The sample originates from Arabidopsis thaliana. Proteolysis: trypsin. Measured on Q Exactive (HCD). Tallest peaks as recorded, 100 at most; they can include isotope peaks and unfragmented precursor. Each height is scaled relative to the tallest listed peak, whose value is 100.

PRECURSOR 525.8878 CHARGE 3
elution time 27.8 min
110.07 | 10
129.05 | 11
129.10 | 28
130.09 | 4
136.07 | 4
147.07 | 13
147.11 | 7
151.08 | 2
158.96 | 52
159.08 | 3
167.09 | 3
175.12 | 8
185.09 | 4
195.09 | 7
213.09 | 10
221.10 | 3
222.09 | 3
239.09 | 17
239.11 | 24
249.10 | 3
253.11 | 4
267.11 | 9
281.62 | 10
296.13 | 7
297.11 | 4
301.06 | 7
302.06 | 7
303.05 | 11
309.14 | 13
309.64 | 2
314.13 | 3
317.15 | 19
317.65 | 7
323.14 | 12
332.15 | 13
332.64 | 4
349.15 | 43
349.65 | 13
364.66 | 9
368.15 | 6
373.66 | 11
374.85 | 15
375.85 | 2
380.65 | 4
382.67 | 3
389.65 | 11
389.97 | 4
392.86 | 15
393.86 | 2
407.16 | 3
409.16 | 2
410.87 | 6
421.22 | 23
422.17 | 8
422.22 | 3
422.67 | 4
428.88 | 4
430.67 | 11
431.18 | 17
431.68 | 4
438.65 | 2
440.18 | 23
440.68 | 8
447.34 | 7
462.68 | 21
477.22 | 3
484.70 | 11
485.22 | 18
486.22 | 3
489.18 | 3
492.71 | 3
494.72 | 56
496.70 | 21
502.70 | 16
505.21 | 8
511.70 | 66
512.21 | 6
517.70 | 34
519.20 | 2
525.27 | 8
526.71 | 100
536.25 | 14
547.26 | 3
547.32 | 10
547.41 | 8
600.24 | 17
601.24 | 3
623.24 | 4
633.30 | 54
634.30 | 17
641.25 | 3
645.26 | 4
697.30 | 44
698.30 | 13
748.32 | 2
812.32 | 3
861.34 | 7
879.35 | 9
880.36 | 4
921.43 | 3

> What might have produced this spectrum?
THEHGTTDPDYM[Oxidation]R
Conf.: 99%
Other candidates: none

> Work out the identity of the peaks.
110.07	H immonium
136.07	Y immonium
175.12	y1
221.10	b2-H2O
239.11	b2
253.11	b4^2
281.62	b5^2
296.13	int. HGT
314.13	int. TDP
317.15	y5-CH4SO^2
317.65	y5-CH4SO^2 M+1
323.14	b6-H2O^2
332.15	b6^2
349.15	y5^2
349.65	y5^2 M+1
368.15	b3
373.66	b7-H2O^2
382.67	b7^2
421.22	y3-CH4SO
422.22	y3-CH4SO M+1
431.18	b8-H2O^2
431.68	b8-H2O^2 M+1
440.18	b8^2
440.68	b8^2 M+1
477.22	a4
485.22	y3
486.22	y3 M+1
505.21	b4
536.25	y4-CH4SO
600.24	y4
601.24	y4 M+1
633.30	y5-CH4SO
634.30	y5-CH4SO M+1
645.26	b6-H2O
697.30	y5
698.30	y5 M+1
748.32	y6-CH4SO
812.32	y6
861.34	b8-H2O
879.35	b8
880.36	b8 M+1

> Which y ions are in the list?
y1, y3, y4, y5 and y6.

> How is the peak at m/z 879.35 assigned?
m/z: 879.35 | Ion: b8 | Description: the first 8 residues (THEHGTTD), charge 1+